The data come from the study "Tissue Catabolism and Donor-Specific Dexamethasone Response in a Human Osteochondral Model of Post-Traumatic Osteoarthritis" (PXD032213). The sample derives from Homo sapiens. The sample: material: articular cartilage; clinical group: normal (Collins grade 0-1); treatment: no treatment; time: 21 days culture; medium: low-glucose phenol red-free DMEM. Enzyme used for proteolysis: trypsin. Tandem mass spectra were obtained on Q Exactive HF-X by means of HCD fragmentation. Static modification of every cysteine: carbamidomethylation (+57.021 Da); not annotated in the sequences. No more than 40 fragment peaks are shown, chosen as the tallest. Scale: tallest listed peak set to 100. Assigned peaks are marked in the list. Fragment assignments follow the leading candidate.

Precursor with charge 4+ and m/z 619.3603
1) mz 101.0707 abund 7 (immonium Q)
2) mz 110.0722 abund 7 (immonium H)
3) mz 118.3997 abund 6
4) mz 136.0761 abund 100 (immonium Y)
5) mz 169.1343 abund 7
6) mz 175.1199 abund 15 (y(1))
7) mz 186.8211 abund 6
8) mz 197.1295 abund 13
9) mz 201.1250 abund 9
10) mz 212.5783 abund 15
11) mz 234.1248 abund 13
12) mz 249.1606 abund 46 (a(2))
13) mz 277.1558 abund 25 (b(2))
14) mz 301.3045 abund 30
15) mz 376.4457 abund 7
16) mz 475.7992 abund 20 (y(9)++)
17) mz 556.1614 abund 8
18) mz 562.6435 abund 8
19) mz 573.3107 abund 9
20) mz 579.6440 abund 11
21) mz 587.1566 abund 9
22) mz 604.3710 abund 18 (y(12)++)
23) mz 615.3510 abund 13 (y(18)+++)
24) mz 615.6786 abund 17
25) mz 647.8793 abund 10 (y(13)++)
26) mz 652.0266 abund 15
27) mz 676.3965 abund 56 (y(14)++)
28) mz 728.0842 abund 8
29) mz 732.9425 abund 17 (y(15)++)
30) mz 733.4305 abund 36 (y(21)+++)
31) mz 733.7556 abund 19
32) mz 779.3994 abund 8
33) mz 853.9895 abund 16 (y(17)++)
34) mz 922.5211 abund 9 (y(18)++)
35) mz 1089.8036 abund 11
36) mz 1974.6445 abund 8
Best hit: YLLLQHNQLGSSGLPAGALRPLR, very likely, 90%
PTMs: none | Monoisotopic mass: 2473.3918 Da | Precursor mass error: +8.2 ppm | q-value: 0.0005 | Source protein: Podocan-like protein 1 (PODNL1, Q6PEZ8) | Protein positions: 315-337 | Taxon: Homo sapiens